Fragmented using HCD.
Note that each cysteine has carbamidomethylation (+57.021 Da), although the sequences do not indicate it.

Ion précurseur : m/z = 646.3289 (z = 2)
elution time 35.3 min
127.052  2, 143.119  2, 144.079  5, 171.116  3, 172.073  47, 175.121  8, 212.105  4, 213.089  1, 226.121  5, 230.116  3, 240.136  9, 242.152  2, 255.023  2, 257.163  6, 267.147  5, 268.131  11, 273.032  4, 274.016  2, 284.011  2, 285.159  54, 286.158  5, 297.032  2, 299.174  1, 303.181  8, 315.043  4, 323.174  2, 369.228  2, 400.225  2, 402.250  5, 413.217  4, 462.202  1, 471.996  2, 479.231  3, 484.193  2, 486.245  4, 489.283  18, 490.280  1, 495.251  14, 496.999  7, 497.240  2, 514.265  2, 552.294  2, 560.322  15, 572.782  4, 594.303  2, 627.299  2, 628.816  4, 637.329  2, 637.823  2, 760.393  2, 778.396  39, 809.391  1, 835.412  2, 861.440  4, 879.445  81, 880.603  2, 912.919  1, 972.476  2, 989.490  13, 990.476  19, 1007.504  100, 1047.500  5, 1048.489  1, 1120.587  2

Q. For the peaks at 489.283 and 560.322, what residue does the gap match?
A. For a gap of 71.039, the match is alanine (A), with residue mass 71.037.

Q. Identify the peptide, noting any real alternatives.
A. NGIQTMSASVQR
Reliability: 0.99

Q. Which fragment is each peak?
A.
internal-GI-CO: 143.119
a2: 144.079
internal-GI: 171.116
b2: 172.073
y1: 175.121
internal-QT-H2O: 212.105
internal-QT: 230.116
internal-IQ: 242.152
a3: 257.163
b3-H2O: 267.147
b3-NH3: 268.131
b3: 285.159
internal-GIQ: 299.174
y2: 303.181
internal-GIQT: 400.225
y3: 402.250
b4: 413.217
y4: 489.283
y9-H2O²⁺: 495.251
b5-NH3: 497.240
b5: 514.265
y5: 560.322
b6-H2O: 627.299
precursor-H2O²⁺: 637.329
precursor-NH3²⁺: 637.823
y7: 778.396
y8-H2O: 861.440
y8: 879.445
b10: 989.490
y9-NH3: 990.476
y9: 1007.504
y10: 1120.587